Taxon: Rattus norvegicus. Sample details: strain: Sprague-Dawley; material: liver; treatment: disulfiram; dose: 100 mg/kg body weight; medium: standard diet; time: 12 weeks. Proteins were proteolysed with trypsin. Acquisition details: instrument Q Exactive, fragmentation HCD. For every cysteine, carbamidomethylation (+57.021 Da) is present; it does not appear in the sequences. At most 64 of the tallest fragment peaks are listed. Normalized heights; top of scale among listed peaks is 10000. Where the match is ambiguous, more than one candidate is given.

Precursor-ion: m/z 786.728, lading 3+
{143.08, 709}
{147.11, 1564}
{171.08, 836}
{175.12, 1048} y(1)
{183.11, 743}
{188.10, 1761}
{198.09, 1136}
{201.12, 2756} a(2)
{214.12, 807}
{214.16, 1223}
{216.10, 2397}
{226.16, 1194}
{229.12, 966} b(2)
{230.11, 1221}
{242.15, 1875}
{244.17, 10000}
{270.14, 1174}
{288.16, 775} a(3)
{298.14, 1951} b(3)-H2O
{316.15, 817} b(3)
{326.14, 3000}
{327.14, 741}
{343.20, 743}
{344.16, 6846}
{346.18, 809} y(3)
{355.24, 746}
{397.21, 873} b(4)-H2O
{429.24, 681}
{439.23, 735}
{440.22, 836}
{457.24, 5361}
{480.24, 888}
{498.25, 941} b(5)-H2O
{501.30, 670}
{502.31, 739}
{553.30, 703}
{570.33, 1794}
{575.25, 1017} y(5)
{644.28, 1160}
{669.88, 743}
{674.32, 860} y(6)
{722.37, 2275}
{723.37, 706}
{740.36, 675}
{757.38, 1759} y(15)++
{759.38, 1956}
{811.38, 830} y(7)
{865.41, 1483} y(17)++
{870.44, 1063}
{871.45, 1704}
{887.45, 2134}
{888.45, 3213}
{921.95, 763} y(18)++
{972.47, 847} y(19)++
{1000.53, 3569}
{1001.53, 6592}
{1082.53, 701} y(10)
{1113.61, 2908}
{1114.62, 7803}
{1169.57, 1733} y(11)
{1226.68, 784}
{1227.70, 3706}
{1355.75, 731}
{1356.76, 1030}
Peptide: EVSVTIESSGTVSGTLHVNN[Deamidated]GNR (confidence 0.80) / EVSVTIESSGTVSGTLHVN[Deamidated]NGNR (confidence 0.05)
The site of the modification is ambiguous.
Observed mass: 2357.162 Da